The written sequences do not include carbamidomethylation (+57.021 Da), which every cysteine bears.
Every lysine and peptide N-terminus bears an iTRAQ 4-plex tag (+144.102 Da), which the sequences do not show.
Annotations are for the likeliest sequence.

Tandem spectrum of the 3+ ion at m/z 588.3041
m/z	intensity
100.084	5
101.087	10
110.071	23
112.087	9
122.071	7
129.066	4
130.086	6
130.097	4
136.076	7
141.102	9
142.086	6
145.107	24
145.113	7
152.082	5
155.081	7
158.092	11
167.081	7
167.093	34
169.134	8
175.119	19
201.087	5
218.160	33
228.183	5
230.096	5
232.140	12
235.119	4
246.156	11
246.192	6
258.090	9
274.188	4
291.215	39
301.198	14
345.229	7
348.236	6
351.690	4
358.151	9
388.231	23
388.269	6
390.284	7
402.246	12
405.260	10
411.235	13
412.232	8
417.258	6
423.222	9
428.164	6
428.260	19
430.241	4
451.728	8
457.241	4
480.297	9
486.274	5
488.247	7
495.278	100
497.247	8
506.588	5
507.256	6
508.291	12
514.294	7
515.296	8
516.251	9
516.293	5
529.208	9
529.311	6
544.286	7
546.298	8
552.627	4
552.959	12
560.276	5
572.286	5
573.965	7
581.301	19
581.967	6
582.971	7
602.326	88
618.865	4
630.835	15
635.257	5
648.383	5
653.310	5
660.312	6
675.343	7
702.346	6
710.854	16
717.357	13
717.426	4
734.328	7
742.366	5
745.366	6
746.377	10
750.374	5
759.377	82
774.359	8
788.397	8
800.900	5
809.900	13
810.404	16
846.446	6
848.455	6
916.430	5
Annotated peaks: 175.119 = y1+ | 274.188 = y2+ | 428.260 = y4+ | 515.296 = y5+ | 602.326 = y6+ | 717.357 = y7+ | 495.278 = y8++ | 630.835 = y11++ | 710.854 = y12++ | 759.377 = y13++ | 506.588 = y13+++ | 246.156 = b1+ | 774.359 = b6+ | 581.301 = b8++ | 745.366 = b12++ | 158.092 = y1-NH3+ | 411.235 = y4-NH3+ | 486.274 = y8-H2O++ | 544.286 = y9-NH3++ | 702.346 = y12-NH3++ | 750.374 = y13-H2O++ | 572.286 = b8-H2O++ | 218.160 = a1+ | 155.081 = int. PG | 230.096 = int. PC-CO | 258.090 = int. PC | 388.231 = int. DK | 529.208 = int. PCVGD | 560.276 = int. GDKD | 112.087 = Imm-R-NH3
Sequences that fit:
- TPCVGDKDSSPGVR - 0.99
Calculated mass: 1761.8923 Da; Precursor mass error: -1.0 ppm; Explained intensity: 49%; Species: Homo sapiens; Observed mass: 1761.890 Da

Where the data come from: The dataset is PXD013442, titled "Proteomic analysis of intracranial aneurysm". Organism(s): Homo sapiens. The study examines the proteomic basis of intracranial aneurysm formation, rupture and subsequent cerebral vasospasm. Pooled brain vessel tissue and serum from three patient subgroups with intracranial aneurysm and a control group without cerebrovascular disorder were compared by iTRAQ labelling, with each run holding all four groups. Cleavage enzyme: trypsin. Instrument: LTQ Orbitrap, HCD.